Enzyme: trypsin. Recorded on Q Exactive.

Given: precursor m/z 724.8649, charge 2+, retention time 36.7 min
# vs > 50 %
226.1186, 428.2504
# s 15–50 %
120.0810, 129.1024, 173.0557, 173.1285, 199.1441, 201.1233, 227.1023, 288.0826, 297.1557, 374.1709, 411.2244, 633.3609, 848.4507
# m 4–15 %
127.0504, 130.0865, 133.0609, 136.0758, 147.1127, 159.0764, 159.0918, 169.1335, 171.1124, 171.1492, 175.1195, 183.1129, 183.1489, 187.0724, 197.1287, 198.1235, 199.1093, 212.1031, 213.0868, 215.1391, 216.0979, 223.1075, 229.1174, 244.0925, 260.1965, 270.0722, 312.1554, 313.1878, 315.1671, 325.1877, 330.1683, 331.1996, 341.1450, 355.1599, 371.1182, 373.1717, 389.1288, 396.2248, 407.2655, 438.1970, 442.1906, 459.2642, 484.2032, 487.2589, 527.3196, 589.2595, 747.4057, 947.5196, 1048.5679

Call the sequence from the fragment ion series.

The uncharged mass of the precursor at m/z 724.8649 (2+) is 1447.715 Da.

The y ladder begins at 19.018 (water plus a proton) and is read from the C-terminus:
y1 147.1127: +128.0949 = K
y2 260.1965: +113.0838 = L/I
y3 407.2655: +147.0690 = F
y5 633.3609: +226.0954 = a gap that fits E + P (order open)
y6 747.4057: +114.0448 = N
y7 848.4507: +101.0450 = T
y8 947.5196: +99.0689 = V
y9 1048.5679: +101.0483 = T
Going from the last y ion to the whole peptide (MH+): 400.15 = a stretch that the mass alone does not identify

The b series is read from the N-terminus and starts from a proton (1.007):
b2 173.0557: +172.0484 = a gap that fits D + G (order open)
b3 288.0826: +115.0269 = D

From b 288.0826, y 1048.5679 and the neutral mass: 113.08 = L/I

These singly charged ions give only part of the sequence: <172.0484>DLTVTN<226.0954>FLK. I and L are not distinguished.

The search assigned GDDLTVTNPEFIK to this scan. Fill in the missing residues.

172.0484 Da is GD, whose residues add up to 172.048.
226.0954 Da is PE, whose residues add up to 226.095.
Calculated mass 1447.719 Da; observed 1447.715 Da.

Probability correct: 0.99
Ion assignments:
Imm-F: 120.0810
y1-H2O: 129.1024
y1-NH3: 130.0865
y1: 147.1127
b2: 173.0557
y2: 260.1965
b3-H2O: 270.0722
b3: 288.0826
internal VTN-H2O: 297.1557
internal DLT-H2O: 312.1554
internal VTN: 315.1671
internal DLT: 330.1683
internal NPE: 341.1450
internal PEF: 374.1709
y3: 407.2655
internal TNPE: 442.1906
b5-H2O: 484.2032
internal PEFI: 487.2589
y5: 633.3609
y6: 747.4057
y7: 848.4507
y8: 947.5196
y9: 1048.5679